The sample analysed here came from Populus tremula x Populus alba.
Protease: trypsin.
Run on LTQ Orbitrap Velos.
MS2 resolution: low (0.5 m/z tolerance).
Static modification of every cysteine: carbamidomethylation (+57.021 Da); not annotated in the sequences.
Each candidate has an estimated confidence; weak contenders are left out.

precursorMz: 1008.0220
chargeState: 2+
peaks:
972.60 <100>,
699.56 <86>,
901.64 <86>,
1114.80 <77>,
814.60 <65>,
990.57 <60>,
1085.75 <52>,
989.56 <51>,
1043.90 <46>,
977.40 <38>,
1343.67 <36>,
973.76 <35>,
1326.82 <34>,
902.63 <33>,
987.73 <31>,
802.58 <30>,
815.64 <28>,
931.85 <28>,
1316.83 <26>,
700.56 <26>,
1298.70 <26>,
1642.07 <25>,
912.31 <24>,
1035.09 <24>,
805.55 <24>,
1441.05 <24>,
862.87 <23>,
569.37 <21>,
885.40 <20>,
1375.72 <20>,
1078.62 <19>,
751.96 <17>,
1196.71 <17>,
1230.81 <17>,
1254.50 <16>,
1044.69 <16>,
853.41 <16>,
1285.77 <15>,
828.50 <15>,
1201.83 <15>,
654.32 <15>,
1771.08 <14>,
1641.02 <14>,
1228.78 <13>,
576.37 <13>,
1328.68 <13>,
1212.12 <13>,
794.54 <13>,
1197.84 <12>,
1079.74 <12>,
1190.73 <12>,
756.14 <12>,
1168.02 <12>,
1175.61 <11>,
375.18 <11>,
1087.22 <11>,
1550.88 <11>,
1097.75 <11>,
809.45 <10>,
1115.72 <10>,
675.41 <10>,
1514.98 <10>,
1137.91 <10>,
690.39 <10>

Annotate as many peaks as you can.
699.56 (y(6)), 814.60 (y(7) +D), 901.64 (y(8) +S), 972.60 (y(9) +A), 1085.75 (y(10) +L), 1326.82 (y(12) +LQ), 576.37 (b(5)), 802.58 (b(7) +LL), 1114.80 (b(10) +QLA), 1201.83 (b(11) +S), 1316.83 (b(12) +D), 1641.02 (b(15) +PNL), 1097.75 (b(10)-NH3), 1298.70 (b(12)-H2O), 700.56 (y(6) isotope), 815.64 (y(7) isotope), 902.63 (y(8) isotope), 973.76 (y(9) isotope), 1115.72 (b(10) isotope)

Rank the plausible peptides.
DM[Oxidation]VDVLLQLASDPNLEVK
Estimated probability: 99%
Other candidates: none